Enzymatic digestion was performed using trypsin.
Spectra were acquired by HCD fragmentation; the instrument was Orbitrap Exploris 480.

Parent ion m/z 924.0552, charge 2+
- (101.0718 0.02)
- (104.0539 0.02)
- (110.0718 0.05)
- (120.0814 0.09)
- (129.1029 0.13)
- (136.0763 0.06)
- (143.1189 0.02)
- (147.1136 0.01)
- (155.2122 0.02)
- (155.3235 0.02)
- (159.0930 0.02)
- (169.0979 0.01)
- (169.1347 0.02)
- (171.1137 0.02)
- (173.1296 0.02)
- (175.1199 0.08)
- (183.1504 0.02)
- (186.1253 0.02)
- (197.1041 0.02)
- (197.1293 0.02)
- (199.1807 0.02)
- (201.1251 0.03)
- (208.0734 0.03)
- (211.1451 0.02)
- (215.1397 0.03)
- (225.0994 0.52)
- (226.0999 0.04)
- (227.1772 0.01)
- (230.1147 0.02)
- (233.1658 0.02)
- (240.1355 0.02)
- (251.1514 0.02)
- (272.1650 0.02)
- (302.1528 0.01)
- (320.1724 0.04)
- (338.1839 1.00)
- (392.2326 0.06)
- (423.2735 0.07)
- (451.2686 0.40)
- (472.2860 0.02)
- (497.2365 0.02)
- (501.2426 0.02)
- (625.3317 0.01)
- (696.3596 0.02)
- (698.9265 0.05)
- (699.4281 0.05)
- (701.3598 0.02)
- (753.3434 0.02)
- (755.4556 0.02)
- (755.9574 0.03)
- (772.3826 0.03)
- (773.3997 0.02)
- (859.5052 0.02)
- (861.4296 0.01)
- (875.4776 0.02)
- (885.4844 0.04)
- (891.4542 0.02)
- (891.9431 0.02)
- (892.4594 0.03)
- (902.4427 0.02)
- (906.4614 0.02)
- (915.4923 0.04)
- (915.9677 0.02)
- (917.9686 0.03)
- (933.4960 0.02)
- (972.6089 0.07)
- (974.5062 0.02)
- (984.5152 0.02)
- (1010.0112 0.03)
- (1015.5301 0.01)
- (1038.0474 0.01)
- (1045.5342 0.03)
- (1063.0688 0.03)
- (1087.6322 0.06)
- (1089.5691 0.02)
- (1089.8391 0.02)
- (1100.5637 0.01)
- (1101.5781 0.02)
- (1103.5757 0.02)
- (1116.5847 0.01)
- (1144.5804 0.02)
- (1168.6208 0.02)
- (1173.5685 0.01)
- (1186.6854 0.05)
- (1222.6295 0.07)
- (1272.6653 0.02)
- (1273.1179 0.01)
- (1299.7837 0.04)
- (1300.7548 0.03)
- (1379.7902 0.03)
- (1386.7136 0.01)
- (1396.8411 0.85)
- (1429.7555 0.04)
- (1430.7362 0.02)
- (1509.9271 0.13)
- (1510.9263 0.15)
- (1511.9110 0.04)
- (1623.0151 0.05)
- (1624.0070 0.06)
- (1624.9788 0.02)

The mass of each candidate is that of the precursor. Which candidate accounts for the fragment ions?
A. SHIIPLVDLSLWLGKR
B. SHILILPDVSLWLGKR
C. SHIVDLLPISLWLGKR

(A)
The matched b and y ions number 13 for A, 10 for B and 8 for C.

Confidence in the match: 99%
Ions assigned:
  110.07 H immonium
  143.12 int. LG-CO
  159.09 W immonium
  171.11 int. LG
  173.13 int. LS-CO
  175.12 y1
  183.15 int. IP-CO
  186.13 int. GK
  197.10 a2
  199.18 int. II-CO
  201.13 int. LS
  211.15 int. IP
  225.10 b2
  227.18 int. II
  251.15 int. HI
  320.17 b3-H2O
  338.18 b3
  423.27 a4
  451.27 b4
  698.93 y12++
  699.43 y12++ isotope
  755.46 y13++
  755.96 y13++ isotope
  972.61 y8
  1087.63 y9
  1186.69 y10
  1299.78 y11
  1396.84 y12
  1509.93 y13
  1510.93 y13 isotope
  1623.02 y14
  1624.01 y14 isotope